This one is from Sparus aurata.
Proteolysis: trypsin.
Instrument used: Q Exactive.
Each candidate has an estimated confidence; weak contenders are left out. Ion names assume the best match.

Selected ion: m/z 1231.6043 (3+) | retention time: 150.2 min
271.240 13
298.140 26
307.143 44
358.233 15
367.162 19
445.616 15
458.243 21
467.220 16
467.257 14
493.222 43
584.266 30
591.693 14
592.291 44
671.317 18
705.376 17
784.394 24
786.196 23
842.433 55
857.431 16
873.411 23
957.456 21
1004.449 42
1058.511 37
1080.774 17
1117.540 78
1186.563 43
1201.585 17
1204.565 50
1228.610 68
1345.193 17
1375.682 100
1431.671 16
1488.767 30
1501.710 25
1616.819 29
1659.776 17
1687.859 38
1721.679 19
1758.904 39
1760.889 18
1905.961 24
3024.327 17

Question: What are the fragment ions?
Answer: y2+ +C[Carbamidomethyl]K 307.14; y3+ +W 493.22; y4+ +V 592.29; y5+ +L 705.38; y6+ +H 842.43; y7+ +D 957.46; y8+ +T 1058.51; y10+ +GL 1228.61; y11+ +F 1375.68; y12+ +I 1488.77; y13+ +Q 1616.82; y14+ +A 1687.86; y15+ +A 1758.90; y16+ +F 1905.96; y24++ 1345.19; b10+ 1004.45; b11+ +L 1117.54; b12+ +S 1204.57; b15+ +PEA 1501.71; b17+ +SA 1659.78; b12-H2O+ 1186.56; internal PEA 298.14; internal PEASAQ 584.27

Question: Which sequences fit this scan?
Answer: MPSGLGC[Carbamidomethyl]STILSPEASAQFAAQIFGLTDHLVWC[Carbamidomethyl]K, probability 99%

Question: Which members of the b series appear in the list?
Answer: b10, b11, b12, b15 and b17.

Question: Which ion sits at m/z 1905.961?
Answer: The identity of the m/z 1905.961 peak is y16+: the last 16 residues (FAAQIFGLTDHLVWCK), charge 1+.